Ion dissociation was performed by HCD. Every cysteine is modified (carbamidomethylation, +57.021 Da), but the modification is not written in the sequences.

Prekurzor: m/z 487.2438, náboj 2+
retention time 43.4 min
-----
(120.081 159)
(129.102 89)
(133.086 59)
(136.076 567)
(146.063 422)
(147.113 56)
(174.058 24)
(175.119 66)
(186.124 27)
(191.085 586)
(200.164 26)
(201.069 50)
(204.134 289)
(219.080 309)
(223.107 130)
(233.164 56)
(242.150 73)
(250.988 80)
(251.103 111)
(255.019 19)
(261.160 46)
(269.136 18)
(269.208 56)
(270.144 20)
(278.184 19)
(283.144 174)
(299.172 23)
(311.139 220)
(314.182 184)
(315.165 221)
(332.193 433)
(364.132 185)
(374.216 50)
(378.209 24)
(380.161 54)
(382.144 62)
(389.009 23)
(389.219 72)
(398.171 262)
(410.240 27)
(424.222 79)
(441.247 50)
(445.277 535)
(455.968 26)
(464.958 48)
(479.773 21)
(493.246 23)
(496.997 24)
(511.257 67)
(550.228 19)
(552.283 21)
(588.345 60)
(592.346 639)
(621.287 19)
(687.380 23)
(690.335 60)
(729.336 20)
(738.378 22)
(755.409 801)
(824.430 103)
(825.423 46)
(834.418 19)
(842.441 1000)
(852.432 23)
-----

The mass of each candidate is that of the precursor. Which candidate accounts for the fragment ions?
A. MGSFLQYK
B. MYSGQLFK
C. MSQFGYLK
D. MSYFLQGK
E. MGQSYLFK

D (MSYFLQGK).

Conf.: firm
Ion assignments: y1 147.11, y2 204.13, y3 332.19, y4 445.28, y5 592.35, y6 755.41, y6^2+ 378.21, y7 842.44, b2 219.08, b3 382.14, y1-H2O 129.10, y2-H2O 186.12, y3-H2O 314.18, y3-NH3 315.17, y6-NH3 738.38, y7-H2O 824.43, b2-H2O 201.07, b3-H2O 364.13, a2 191.09, internal SY-CO 223.11, internal FL-CO 233.16, internal LQ 242.15, internal SY 251.10, internal FL 261.16, internal YF-CO 283.14, internal LQG 299.17, internal YF 311.14, internal SYF-H2O 380.16, internal FLQ 389.22, internal SYF 398.17, internal YFL 424.22, internal SYFL 511.26, internal YFLQ 552.28, immonium F 120.08, immonium Y 136.08